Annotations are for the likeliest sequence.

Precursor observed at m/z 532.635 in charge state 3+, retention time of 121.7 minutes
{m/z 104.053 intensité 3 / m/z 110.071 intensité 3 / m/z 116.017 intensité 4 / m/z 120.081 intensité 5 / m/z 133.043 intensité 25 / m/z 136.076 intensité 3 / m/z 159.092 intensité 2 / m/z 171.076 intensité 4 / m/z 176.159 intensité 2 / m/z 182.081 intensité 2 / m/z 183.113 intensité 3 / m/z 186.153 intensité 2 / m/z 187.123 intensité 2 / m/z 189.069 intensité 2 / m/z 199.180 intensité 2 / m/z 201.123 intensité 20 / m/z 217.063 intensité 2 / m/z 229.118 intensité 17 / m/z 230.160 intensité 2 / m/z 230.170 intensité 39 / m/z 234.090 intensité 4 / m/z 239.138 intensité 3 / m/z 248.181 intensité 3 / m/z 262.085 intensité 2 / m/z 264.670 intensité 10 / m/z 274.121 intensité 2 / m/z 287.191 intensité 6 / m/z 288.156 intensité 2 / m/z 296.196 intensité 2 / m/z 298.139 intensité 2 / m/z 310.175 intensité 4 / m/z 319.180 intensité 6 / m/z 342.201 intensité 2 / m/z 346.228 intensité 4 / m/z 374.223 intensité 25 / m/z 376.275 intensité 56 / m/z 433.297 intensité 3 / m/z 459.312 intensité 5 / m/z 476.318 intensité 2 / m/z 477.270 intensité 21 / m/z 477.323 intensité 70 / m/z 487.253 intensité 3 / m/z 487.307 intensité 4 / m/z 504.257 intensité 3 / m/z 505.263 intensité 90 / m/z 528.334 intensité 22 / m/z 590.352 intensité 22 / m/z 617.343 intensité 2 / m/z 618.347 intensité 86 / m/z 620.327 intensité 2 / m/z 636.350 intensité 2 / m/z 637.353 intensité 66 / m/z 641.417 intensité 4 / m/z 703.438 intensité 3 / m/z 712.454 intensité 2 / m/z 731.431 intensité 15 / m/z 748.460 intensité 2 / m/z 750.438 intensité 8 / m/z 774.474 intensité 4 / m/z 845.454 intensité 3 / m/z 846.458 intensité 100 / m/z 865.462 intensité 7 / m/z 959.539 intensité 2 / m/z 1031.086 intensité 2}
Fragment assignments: 376.275 -> y_1 +K[TMT6plex]; 477.323 -> y_2 +T; 637.353 -> y_3 +C[Carbamidomethyl]; 319.180 -> y_3 2+; 750.438 -> y_4 +I; 865.462 -> y_5 +D; 287.191 -> b_1 +[TMT6plex]-G; 374.223 -> b_2 +S; 505.263 -> b_3 +M; 618.347 -> b_4 +I; 731.431 -> b_5 +L; 846.458 -> b_6 +D; 959.539 -> b_7 +I; 459.312 -> y_2-H2O; 230.160 -> y_2-H2O 2+; 620.327 -> y_3-NH3; 310.175 -> y_3-H2O 2+; 487.253 -> b_3-H2O; 346.228 -> a_2; 477.270 -> a_3; 590.352 -> a_4; 703.438 -> a_5; 201.123 -> int LD-CO; 229.118 -> int LD; 234.090 -> int C[Carbamidomethyl]T-CO; 262.085 -> int C[Carbamidomethyl]T; 274.121 -> int IC[Carbamidomethyl]; 342.201 -> int ILD; 104.053 -> imm M; 133.043 -> imm C(cam); 230.170 -> cleaved tag
Best match: [TMT6plex]-GSMILDIC[Carbamidomethyl]TK[TMT6plex] (confident, 99%)
Modifications: a TMT 6/10/11-plex tag on the N-terminus, carbamidomethylation on C8 and a TMT 6/10/11-plex tag on K10
Molecular formula: C63[13C]8H124N14[15N]2O20S2
Share of listed intensity explained: 86%
Source protein: Complement C3 (C3, Q2UVX4)
Organism: Bos taurus
Observed mass: 1594.883 Da
Order not shown by the fragments: none

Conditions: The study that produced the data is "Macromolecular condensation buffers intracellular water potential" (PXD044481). Species: Mus musculus. Cleaved with trypsin. Note that the data were acquired on Q Exactive with HCD fragmentation.